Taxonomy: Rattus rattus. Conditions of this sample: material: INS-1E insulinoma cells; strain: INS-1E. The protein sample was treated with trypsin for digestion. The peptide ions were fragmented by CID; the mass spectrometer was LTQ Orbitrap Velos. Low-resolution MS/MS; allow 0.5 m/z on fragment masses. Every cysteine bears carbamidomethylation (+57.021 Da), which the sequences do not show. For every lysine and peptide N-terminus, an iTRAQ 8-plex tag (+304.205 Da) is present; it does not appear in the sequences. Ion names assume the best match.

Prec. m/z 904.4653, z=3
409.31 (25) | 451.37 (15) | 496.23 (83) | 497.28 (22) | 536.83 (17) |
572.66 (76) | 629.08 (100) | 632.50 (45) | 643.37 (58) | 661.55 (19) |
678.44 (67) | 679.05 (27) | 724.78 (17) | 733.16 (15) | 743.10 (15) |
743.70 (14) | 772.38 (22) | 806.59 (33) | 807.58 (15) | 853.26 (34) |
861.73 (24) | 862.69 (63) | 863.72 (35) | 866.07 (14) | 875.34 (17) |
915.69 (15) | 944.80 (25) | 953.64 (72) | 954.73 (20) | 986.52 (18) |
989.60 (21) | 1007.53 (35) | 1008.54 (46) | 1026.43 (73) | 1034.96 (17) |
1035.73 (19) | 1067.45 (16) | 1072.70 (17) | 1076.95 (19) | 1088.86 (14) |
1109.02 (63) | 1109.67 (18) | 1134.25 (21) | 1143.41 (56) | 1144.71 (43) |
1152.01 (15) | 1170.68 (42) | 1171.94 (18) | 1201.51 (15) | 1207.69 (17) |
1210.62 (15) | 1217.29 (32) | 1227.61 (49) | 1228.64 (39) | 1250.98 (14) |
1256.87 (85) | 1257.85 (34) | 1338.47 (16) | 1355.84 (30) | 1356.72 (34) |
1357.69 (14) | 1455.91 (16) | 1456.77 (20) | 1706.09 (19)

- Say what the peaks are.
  {"409.31": "y3", "496.23": "y4", "497.28": "y4 isotope", "632.50": "b3", "643.37": "y5", "678.44": "b10++", "679.05": "y11++", "743.10": "b11++", "806.59": "y6", "807.58": "y6 isotope", "853.26": "b13++", "862.69": "b5", "863.72": "b5 isotope", "944.80": "b15-H2O++", "953.64": "b15++", "989.60": "y8-H2O", "1007.53": "y8", "1026.43": "b16-H2O++", "1034.96": "b16++", "1072.70": "b7", "1109.02": "b17++", "1143.41": "b18-H2O++", "1152.01": "b18++", "1170.68": "y9", "1210.62": "y10-NH3", "1227.61": "y10", "1228.64": "y10 isotope", "1256.87": "b9", "1257.85": "b9 isotope", "1355.84": "b10", "1356.72": "y11", "1357.69": "y11 isotope", "1455.91": "y12"}

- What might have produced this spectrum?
  DVLTEPLAIVEGYNSYFSFSR
ID confidence: 99%

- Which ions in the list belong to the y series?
  y3, y4, y5, y6, y8, y9, y10, y11 and y12.

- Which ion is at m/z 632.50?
  That's b3 at m/z 632.50, in other words the first 3 residues (DVL), charge 1+.

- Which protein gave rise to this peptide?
  DNA-(apurinic or apyrimidinic site) endonuclease (Apex2, D3ZPZ3, Rattus norvegicus), residues 53 to 73.